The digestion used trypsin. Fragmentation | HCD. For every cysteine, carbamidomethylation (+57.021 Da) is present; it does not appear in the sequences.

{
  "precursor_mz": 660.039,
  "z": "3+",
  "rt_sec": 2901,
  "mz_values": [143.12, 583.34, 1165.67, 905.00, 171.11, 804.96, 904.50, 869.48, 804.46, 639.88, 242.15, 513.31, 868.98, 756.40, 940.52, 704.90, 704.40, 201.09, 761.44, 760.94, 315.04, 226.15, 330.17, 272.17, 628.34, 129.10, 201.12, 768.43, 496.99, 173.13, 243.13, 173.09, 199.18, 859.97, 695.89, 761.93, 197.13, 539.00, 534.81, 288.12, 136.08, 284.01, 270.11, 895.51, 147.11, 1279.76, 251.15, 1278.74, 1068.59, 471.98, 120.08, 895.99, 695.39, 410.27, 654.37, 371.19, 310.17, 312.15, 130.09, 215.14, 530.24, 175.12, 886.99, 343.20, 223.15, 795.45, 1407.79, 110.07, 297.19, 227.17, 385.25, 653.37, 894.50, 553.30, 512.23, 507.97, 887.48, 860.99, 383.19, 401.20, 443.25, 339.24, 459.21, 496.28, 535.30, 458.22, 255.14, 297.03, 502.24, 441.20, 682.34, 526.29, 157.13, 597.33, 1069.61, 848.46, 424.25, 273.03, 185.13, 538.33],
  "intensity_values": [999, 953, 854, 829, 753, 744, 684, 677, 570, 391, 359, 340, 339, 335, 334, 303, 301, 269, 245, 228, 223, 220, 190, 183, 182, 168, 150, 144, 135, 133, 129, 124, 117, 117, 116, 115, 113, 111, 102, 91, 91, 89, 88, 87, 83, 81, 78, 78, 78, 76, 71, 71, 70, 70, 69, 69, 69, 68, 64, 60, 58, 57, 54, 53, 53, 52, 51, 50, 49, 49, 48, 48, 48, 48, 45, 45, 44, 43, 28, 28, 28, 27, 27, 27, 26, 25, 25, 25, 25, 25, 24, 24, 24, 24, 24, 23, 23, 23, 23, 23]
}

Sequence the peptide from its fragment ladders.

With m/z 660.039 and charge 3+, the precursor has a neutral mass of 1977.095 Da.

y series, read from the C-terminus, beginning at water plus a proton (19.018):
y1 175.12: +156.10 = R
y2 272.17: +97.05 = P
y3 385.25: +113.08 = L/I
y4 513.31: +128.06 = Q
y5 628.34: +115.03 = D
y6 756.40: +128.06 = Q
y7 869.48: +113.08 = L/I
y8 940.52: +71.04 = A
y10 1165.67: +225.15 = maybe K + P; order not shown
y12 1407.79: +242.12 = maybe E + L/I, or K + N, or N + Q; order not shown
Taking the last y ion from MH+ leaves 570.31 = an unresolved gap

b fragments, read from the N-terminus, starting with one proton (1.007):
b2 171.11: +170.10 = maybe A + V, or G + L/I; order not shown
b3 242.15: +71.04 = A
b4 371.19: +129.04 = E
b5 458.22: +87.03 = S

The complement of y 1407.79 lies 113.10 from b 458.22: L/I

Together the steps give [170.10]AESL[242.12][225.15]ALQDQLPR, with each open stretch written as its mass. Each L may be isoleucine.

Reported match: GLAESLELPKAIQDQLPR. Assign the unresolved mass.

GL accounts for the 170.10 gap (calc. 170.106).
EL accounts for the 242.12 gap (calc. 242.127).
PK accounts for the 225.15 gap (calc. 225.148).
The whole peptide comes to 1977.089 Da, against 1977.095 measured.

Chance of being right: 99%
Ion assignments: y1 at 175.12, y2 at 272.17, y3 at 385.25, y4 at 513.31, y5 at 628.34, y6 at 756.40, y7 at 869.48, y8 at 940.52, y9^2 at 534.81, y10 at 1165.67, y10^2 at 583.34, y11^2 at 639.88, y12 at 1407.79, y12^2 at 704.40, y13^2 at 760.94, y14^2 at 804.46, y15^2 at 868.98, y16^2 at 904.50, b2 at 171.11, b3 at 242.15, b4 at 371.19, b5 at 458.22, y2-17 at 255.14, y12-18^2 at 695.39, y14-18^2 at 795.45, y15-18^2 at 859.97, y16-17^2 at 895.99, b6-18 at 553.30, b7-18 at 682.34, a2 at 143.12, a4 at 343.20, precursor-17^3 at 654.37, int(LA-28) at 157.13, int(AE-28) at 173.09, int(SL-28) at 173.13, int(LA) at 185.13, int(AE) at 201.09, int(SL) at 201.12, int(LE-28) at 215.14, int(PK) at 226.15, int(LE) at 243.13, int(AES-18) at 270.11, int(AES) at 288.12, int(PKA) at 297.19, int(ESL-18) at 312.15, int(ESL) at 330.17, int(LPK) at 339.24, int(LAES) at 401.20, int(LPKA) at 410.27, int(SLEL) at 443.25, int(ESLE) at 459.21, int(PKAIQ) at 538.33, y12-18^2 M+1 at 695.89, y12^2 M+1 at 704.90, y13^2 M+1 at 761.44, y14^2 M+1 at 804.96, y16^2 M+1 at 905.00